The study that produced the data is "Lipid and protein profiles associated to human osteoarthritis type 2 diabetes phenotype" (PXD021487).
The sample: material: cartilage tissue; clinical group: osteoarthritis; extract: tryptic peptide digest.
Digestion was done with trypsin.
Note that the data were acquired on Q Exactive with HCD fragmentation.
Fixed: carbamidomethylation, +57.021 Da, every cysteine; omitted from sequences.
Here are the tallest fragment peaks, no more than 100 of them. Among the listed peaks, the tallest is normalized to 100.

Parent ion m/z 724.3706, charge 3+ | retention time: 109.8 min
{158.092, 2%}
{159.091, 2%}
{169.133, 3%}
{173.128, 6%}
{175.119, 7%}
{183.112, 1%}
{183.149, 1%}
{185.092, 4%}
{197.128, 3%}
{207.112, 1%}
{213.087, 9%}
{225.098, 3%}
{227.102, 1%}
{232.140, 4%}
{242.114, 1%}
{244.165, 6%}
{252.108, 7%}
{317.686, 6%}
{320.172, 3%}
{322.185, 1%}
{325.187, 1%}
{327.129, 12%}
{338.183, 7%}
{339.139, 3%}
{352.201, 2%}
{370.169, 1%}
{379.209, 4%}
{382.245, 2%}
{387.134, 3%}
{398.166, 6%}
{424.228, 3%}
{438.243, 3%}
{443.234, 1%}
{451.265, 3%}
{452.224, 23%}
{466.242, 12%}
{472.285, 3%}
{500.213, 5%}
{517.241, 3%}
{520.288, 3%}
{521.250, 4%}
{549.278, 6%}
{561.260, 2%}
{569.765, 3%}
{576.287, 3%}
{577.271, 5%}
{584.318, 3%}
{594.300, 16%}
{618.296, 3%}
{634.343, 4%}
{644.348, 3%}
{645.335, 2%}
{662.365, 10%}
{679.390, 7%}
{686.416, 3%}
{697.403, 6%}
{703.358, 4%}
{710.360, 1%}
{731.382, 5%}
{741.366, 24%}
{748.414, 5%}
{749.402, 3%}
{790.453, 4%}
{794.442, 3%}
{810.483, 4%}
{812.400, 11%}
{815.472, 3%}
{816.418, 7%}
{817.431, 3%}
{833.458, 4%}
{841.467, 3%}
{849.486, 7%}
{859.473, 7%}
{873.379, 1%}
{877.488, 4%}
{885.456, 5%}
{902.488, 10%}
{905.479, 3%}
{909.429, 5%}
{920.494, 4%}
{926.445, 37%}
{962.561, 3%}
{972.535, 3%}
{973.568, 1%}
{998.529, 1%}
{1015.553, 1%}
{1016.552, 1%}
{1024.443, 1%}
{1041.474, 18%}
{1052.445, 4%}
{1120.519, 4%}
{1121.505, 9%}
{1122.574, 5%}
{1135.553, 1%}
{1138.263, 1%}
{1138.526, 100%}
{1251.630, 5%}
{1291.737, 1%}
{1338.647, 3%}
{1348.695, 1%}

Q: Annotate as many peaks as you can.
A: y10 at 1138.526; y8 at 926.445; y6 at 741.366; b4 at 452.224; y9 at 1041.474; y5 at 594.300; int PDN at 327.129; y4 at 466.242; y7 at 812.400; b6 at 662.365; b8-H2O at 902.488; y10-NH3 at 1121.505; int PD at 213.087; y1 at 175.119; int HN at 252.108; b3 at 338.183; int PDNA at 398.166; b5 at 549.278; a2 at 173.128; y8-NH3 at 909.429; y5-NH3 at 577.271; y2 at 232.140; b7 at 833.458; int PD-CO at 185.092; y10-H2O at 1120.519; b8 at 920.494; y3 at 379.209; y10²⁺ at 569.765; a4 at 424.228; int SHN at 339.139; y5-H2O at 576.287; b6-H2O at 644.348; b3-H2O at 320.172; y12 at 1338.647; int SH at 225.098; int PLK[+43.0058] at 382.245; b6-NH3 at 645.335; y10-NH3²⁺ at 561.260; y1-NH3 at 158.092; y9-NH3 at 1024.443; b2-H2O at 183.112; int NPL at 325.187; b9-NH3 at 1016.552; b9-H2O at 1015.553

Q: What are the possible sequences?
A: LSHNPLK[+43.0058]SIPDNAFQSFGR
Confidence in the match: 90%